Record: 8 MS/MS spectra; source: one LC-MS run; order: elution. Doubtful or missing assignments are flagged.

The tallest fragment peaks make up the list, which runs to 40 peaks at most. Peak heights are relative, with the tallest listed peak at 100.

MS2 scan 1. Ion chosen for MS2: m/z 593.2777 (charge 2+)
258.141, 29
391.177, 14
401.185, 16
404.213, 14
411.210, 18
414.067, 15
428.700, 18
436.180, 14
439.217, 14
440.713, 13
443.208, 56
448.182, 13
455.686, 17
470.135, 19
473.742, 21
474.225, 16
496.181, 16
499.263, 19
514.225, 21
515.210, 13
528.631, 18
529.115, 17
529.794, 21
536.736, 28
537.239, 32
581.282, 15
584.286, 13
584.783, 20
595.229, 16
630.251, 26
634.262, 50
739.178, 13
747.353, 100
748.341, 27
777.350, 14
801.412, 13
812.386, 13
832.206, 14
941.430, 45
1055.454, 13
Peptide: LMGHLC(cam)GNQR (prob. 75%)
Peak assignments: y5 634.262; y6 747.353; y8 941.430; y9++ 536.736; b4 439.217; y9-NH3 1055.454; p-H2O++ 584.286; y9++ isotope 537.239

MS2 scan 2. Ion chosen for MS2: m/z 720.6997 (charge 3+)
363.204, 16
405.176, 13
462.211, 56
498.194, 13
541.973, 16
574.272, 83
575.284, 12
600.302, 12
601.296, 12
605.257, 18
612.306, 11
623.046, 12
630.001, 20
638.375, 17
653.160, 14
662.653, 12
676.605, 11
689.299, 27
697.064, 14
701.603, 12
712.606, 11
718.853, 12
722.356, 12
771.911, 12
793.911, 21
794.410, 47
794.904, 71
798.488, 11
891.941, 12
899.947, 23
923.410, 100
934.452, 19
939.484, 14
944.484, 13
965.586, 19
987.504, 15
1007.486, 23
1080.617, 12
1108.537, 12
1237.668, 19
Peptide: ASN(deam)GLRPEILGKPHDPDSQK (prob. 40%)
Peak assignments: y5 574.272; y6 689.299; y8 923.410; y8++ 462.211; y10 1108.537; b6 600.302; b9 939.484; b12 1237.668; b15++ 793.911; b17++ 899.947; b19++ 1007.486; y7-NH3++ 405.176; y14-H2O++ 771.911; b18-H2O++ 934.452; internal PEILGK 638.375

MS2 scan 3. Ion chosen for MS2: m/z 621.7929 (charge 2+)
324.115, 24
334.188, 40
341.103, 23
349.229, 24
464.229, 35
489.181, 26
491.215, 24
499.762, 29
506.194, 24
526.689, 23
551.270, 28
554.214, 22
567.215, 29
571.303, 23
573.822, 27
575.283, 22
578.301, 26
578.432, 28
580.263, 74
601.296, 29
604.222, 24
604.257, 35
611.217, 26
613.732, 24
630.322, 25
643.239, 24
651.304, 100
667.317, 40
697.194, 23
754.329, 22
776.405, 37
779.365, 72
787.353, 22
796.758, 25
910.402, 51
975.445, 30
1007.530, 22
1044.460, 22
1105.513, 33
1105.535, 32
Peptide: HAEELAQMWK (prob. 99%)
Peak assignments: y3 464.229; y6 776.405; y9 1105.535; b5 580.263; b6 651.304; b7 779.365; b8 910.402

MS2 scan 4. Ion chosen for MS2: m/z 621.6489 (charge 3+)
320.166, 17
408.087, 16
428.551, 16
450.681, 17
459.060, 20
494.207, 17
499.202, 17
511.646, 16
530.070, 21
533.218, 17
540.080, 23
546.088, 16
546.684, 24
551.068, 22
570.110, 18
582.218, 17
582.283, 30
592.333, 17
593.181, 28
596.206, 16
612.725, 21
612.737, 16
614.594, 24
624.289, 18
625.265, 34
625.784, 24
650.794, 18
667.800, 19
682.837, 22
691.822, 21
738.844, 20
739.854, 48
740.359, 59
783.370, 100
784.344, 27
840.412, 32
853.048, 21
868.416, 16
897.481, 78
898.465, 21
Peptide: ALLSGGGSGHEPAHAGFIGK (prob. 60%)
Peak assignments: y9 897.481; y14++ 682.837; y16++ 739.854; y17++ 783.370; y16++ isotope 740.359

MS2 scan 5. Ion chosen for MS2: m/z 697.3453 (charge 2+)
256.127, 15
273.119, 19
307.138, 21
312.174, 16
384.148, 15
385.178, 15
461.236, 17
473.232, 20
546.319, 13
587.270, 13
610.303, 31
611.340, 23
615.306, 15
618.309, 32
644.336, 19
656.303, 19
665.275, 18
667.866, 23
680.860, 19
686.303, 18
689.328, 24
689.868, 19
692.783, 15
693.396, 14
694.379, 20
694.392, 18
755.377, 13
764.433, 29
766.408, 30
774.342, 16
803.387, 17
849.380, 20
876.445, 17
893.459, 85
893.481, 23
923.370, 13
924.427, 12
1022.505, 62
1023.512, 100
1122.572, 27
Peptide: ASNVEEAFINTAK (prob. 99%)
Peak assignments: y5 546.319; y6 693.396; y7 764.433; y8 893.481; y9 1022.505; y11++ 618.309; b3 273.119; y8-NH3 876.445; internal EAFI 461.236

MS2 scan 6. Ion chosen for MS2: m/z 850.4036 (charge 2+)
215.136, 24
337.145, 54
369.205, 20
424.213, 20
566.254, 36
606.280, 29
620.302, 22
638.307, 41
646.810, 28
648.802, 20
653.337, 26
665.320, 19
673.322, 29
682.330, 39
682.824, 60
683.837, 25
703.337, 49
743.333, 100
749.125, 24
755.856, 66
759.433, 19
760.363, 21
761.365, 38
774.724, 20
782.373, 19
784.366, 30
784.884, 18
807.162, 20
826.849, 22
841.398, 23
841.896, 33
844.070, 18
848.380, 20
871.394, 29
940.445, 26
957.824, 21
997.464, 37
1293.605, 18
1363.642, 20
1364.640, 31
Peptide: LTPGHFEASGPPTAFGN (prob. 99%)
Peak assignments: y3 337.145; y6 606.280; y7 703.337; y8 760.363; y15++ 743.333; b2 215.136; b4 369.205; b6 653.337; b7 782.373; b9 940.445; b10 997.464; b13++ 646.810; b14 1363.642; b14++ 682.330; b15++ 755.856; b16++ 784.366; b14-H2O++ 673.322; p-H2O++ 841.398; p-NH3++ 841.896; b14 isotope 1364.640

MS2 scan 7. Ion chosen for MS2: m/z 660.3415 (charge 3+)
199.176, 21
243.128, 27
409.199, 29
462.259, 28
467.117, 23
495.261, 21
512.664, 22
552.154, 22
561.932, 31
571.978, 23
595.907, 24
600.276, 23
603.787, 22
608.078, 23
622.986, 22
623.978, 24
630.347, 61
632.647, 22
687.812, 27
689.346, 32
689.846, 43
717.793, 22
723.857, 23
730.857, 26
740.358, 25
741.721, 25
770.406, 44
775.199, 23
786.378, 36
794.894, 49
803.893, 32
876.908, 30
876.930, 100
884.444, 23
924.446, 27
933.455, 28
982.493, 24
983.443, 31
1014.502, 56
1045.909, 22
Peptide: LLFEVHNIENAS(-h2o)PATVSR (prob. 40%)
Peak assignments: y4 462.259; y6 630.347; y8 770.406; y9 884.444; y13++ 689.346; y16++ 876.930; y17++ 933.455; b13++ 723.857; y15-NH3++ 794.894; y17-H2O++ 924.446; a2 199.176; y13++ isotope 689.846

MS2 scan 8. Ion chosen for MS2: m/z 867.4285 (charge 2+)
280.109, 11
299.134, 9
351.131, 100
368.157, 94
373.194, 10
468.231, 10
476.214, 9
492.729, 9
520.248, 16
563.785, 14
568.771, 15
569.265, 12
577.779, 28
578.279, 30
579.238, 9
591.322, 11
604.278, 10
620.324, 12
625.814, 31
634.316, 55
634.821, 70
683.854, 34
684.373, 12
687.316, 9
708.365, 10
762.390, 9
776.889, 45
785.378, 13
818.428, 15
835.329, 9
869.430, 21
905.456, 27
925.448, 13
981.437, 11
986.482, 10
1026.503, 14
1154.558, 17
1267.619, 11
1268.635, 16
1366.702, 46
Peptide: SPNAVVGHYTQLVWY (prob. 99%)
Peak assignments: y2 368.157; y5 708.365; b3 299.134; b8 762.390; b9 925.448; b10 1026.503; b11 1154.558; b11++ 577.779; b12 1267.619; b12++ 634.316; b13 1366.702; b13++ 683.854; b14++ 776.889; b11-H2O++ 568.771; b11-NH3++ 569.265; b12-NH3++ 625.814; b11++ isotope 578.279; b12++ isotope 634.821

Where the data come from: The protease used was trypsin. Measured on timsTOF Pro.